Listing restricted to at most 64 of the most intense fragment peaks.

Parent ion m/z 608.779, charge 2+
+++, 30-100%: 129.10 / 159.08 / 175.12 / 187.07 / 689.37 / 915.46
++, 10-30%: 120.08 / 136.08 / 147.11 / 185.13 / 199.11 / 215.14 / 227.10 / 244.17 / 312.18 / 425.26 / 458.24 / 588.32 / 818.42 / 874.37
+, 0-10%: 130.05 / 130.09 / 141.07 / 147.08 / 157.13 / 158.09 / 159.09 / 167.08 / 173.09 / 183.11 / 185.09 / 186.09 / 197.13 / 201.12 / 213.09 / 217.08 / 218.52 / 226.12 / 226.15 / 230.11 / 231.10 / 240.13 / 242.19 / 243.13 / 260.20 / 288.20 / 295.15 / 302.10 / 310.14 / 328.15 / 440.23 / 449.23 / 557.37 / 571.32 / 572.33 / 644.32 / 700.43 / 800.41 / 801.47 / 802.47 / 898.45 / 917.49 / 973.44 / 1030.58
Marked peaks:
y(1) +R	175.12
y(2) +H	312.18
y(3) +L	425.26
y(4) +Y	588.32
y(5) +T	689.37
y(6) +E	818.42
y(7) +P	915.46
y(7)(2+)	458.24
b(2) +DA	187.07
b(3) +D	302.10
y(1)-NH3	158.09
y(2)-NH3	295.15
y(6)-H2O	800.41
y(7)-NH3	898.45
y(7)-H2O(2+)	449.23
a(2)	159.08
internal DP-CO	185.09
internal PE-CO	199.11
internal DP	213.09
internal PE	227.10
internal ET	231.10
internal PET-H2O	310.14
internal PET	328.15
imm. Y	136.08
What it could be:
1. DADPETYLHR (0.90)
Monoisotopic mass: 1215.5520 Da
Bonds covered: 8 of 9

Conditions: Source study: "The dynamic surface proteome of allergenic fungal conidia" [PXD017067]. The sample: organism: Alternaria alternata; material: resting conidia. Digestion enzyme: trypsin. Acquired on Q Exactive.